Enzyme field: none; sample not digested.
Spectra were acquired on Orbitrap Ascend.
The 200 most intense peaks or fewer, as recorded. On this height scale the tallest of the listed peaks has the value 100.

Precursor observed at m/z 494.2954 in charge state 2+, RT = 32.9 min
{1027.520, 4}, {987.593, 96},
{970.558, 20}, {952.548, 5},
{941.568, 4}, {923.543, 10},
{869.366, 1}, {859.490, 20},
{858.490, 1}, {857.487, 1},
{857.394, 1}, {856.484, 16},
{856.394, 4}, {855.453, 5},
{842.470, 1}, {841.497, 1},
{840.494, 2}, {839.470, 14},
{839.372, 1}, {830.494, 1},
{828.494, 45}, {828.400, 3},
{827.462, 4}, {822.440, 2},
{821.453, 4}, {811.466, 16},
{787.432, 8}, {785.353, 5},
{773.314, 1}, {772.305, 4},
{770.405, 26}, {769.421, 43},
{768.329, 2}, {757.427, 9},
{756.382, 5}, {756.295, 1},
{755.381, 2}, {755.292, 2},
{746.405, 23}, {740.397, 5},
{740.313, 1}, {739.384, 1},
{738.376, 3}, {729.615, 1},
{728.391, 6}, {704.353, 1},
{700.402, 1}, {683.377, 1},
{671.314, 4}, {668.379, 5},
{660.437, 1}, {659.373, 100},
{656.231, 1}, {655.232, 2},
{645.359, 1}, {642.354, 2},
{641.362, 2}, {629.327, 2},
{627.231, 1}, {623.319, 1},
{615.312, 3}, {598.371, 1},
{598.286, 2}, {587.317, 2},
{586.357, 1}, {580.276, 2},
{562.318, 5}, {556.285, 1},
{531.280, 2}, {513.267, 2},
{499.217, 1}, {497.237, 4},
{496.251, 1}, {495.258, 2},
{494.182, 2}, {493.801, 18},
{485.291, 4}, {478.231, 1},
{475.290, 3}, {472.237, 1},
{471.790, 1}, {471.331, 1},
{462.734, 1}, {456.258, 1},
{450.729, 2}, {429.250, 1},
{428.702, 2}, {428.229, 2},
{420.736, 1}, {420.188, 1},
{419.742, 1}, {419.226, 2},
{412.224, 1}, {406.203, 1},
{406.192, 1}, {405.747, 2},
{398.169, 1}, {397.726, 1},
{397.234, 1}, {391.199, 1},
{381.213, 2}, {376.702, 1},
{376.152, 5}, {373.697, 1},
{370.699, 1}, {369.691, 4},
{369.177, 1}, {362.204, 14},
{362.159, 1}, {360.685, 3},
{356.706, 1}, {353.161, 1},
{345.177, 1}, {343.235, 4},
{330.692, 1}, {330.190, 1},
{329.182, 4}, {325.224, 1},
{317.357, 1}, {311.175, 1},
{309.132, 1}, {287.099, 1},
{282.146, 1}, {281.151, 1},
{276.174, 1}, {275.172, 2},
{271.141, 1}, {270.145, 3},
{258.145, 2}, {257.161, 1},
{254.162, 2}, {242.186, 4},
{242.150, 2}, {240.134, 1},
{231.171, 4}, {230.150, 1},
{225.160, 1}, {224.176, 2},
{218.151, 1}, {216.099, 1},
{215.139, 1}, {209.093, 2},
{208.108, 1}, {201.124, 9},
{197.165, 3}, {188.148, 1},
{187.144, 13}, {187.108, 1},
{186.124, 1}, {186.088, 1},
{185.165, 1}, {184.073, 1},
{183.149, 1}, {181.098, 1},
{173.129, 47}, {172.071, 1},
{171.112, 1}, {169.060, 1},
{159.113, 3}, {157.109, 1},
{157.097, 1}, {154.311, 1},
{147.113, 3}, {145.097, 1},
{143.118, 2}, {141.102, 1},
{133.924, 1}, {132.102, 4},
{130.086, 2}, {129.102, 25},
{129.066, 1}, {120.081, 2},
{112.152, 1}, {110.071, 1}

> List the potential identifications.
#1 KLTKDGNVL	99%

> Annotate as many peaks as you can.
132.102 (y1) | 224.176 (b2-H2O) | 225.160 (b2-NH3) | 231.171 (y2) | 242.186 (b2) | 325.224 (b3-H2O) | 343.235 (b3) | 370.699 (b7-NH3²⁺) | 419.742 (b8-H2O²⁺) | 471.331 (b4) | 485.291 (parent-H2O²⁺) | 586.357 (b5) | 645.359 (y6) | 728.391 (y7-H2O) | 740.397 (b7-NH3) | 746.405 (y7) | 757.427 (b7) | 828.494 (a8) | 839.470 (b8-NH3) | 842.470 (y8-NH3) | 856.484 (b8) | 857.487 (b8+i) | 858.490 (b8+2i) | 859.490 (y8)

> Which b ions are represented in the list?
b2, b3, b4, b5, b7 and b8.

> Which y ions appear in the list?
y1, y2, y6, y7 and y8.

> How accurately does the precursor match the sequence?
The expected m/z is 494.2953, making the error +0.2 ppm.